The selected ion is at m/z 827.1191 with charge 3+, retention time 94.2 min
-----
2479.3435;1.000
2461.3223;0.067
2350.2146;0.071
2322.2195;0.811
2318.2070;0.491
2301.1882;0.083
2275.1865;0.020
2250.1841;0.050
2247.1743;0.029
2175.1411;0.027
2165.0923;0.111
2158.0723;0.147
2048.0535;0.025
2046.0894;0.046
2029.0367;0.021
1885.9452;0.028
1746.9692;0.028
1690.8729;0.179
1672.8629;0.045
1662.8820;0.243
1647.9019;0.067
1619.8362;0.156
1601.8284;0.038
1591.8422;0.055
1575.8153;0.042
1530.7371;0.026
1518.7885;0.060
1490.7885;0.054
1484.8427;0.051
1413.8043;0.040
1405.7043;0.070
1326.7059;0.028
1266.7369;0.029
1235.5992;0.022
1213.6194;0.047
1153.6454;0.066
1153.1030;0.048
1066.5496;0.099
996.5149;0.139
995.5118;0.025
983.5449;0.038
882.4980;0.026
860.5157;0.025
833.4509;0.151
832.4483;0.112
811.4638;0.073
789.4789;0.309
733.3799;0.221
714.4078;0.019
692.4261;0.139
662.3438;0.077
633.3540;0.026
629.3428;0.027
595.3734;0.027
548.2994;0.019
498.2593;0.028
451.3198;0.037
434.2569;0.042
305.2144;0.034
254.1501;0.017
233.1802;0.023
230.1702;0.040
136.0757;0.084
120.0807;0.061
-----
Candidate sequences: no confident match
Measured neutral mass: 2478.335 Da

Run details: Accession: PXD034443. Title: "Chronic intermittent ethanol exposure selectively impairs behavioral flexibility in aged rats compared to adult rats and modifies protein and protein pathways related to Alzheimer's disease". Organism(s): Rattus norvegicus. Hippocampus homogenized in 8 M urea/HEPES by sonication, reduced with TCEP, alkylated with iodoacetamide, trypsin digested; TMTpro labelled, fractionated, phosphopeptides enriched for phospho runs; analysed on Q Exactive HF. Experimental condition: material: hippocampus; time: aged (70 weeks old at start); tmt mix: ethanol gavage and water gavage rats; fraction: 5. The enzyme used for digestion was trypsin. The instrument in this experiment was Q Exactive HF.